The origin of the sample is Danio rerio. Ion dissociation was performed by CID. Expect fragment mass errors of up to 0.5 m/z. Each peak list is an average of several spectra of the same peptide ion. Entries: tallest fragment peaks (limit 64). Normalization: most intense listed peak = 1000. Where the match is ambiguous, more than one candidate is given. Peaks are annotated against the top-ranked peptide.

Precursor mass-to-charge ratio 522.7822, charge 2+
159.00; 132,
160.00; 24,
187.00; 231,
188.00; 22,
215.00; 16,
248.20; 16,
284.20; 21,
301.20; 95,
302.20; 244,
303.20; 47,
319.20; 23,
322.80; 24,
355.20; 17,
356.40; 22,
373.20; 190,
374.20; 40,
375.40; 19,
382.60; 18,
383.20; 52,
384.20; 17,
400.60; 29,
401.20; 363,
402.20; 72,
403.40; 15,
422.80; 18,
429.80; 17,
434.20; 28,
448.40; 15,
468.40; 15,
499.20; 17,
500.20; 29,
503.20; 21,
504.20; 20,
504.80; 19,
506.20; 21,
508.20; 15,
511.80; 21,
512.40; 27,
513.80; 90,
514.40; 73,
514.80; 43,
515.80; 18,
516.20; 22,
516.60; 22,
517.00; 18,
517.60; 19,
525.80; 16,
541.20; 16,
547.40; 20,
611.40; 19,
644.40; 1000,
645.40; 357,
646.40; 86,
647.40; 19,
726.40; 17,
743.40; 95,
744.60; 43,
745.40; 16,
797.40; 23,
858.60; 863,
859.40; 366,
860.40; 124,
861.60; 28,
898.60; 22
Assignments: 248.20: y2 +TK, 319.20: y3 +A, 434.20: y4 +D, 547.40: y5 +I, 644.40: y6 +P, 322.80: y6 2+, 743.40: y7 +V, 858.60: y8 +D, 187.00: b2 +SV, 401.20: b4 +DV, 797.40: b8, 301.20: y3-H2O, 284.20: b3-H2O, 383.20: b4-H2O, 159.00: a2, 373.20: a4, 302.20: b3 or y3-NH3, 513.80: precursor-H2O 2+, 384.20: b4-H2O iso1, 402.20: b4 iso1, 645.40: y6 iso1, 744.60: y7 iso1, 859.40: y8 iso1
Matches: {"SVDVPIDATK": "99%"}
Modifications: none; Chemical formula: C45H77N11O17; Calculated monoisotopic mass: 1043.5499 Da; Intensity explained: 80%; Residues the ladder does not order: S1-V2, T9-K10